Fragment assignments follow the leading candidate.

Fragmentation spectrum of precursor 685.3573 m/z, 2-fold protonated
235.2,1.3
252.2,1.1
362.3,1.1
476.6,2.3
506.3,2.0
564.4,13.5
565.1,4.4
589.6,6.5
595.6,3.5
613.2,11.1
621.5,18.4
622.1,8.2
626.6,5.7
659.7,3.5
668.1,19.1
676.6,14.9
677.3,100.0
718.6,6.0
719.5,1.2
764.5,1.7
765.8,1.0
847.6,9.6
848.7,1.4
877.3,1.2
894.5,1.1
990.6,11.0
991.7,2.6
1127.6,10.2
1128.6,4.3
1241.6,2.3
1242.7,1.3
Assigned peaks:
  476.6 y4
  589.6 y5
  718.6 y6
  847.6 y7
  990.6 y8
  1127.6 y9
  564.4 y9++
  1241.6 y10
  621.5 y10++
  894.5 b7
  362.3 b3-H2O
  676.6 precursor-H2O++
  677.3 precursor-NH3++
  719.5 y6 13C
  848.7 y7 13C
  991.7 y8 13C
  1128.6 y9 13C
  1242.7 y10 13C
Peptide: KNHE(+14.02)EEISTLR
Reliability: 85%
Calculated mass: 1368.6997 Da; Precursor error: +0.2 ppm; Explained intensity: 77%; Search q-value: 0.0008; Taxon: Homo sapiens; Residues whose order the peaks leave open: S8-R11

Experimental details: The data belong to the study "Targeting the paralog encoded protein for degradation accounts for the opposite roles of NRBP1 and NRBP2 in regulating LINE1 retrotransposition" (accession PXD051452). The sample was prepared from Homo sapiens. Conditions of this sample: strain: MCF-7; material: cells; extract: immunoprecipitate, in-gel trypsin digest. Protease used: trypsin. Fragment tolerance: 0.5 m/z.